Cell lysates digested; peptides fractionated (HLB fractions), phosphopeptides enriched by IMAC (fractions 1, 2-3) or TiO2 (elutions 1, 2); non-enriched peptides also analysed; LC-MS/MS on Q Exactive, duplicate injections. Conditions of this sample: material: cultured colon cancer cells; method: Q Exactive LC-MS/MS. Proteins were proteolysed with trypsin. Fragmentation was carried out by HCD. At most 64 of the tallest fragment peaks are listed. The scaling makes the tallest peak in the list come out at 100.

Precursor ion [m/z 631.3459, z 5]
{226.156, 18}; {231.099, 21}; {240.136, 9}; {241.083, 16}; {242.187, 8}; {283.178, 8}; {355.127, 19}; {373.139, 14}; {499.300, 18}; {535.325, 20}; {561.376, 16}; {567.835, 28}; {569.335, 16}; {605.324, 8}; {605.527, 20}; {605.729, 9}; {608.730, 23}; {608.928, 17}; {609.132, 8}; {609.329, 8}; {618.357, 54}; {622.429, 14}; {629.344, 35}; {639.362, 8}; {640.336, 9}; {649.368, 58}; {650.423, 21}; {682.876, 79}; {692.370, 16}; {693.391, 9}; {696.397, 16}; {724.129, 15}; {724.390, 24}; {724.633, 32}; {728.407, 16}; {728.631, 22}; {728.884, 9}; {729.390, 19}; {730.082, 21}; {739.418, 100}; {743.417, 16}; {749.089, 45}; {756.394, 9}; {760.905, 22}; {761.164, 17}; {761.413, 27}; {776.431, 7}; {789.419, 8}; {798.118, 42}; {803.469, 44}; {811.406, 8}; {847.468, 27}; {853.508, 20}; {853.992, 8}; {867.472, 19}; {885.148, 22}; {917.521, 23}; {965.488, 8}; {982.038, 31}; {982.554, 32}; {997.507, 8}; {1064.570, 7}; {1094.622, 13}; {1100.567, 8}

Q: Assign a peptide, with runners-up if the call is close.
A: LKEENFFGPKEEVKLETHIRVPASAAGR, very strong, 99%

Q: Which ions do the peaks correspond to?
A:
* 226.156 = int(PK)
* 231.099 = int(ET)
* 242.187 = b2
* 283.178 = int(GPK)
* 355.127 = int(EEN-18)
* 373.139 = int(EEN)
* 499.300 = y10^2
* 567.835 = y11^2
* 608.730 = y27^5
* 608.928 = y27^5 M+1
* 609.132 = y27^5 M+2
* 609.329 = y27^5 M+3
* 618.357 = y12^2
* 629.344 = y7
* 682.876 = y13^2
* 728.407 = y8
* 730.082 = y20^3
* 739.418 = y14^2
* 749.089 = y21^3
* 798.118 = y22^3
* 803.469 = y15^2
* 867.472 = y9-17
* 885.148 = y24^3
* 917.521 = y17^2
* 965.488 = b8
* 982.038 = y18^2
* 1094.622 = y20^2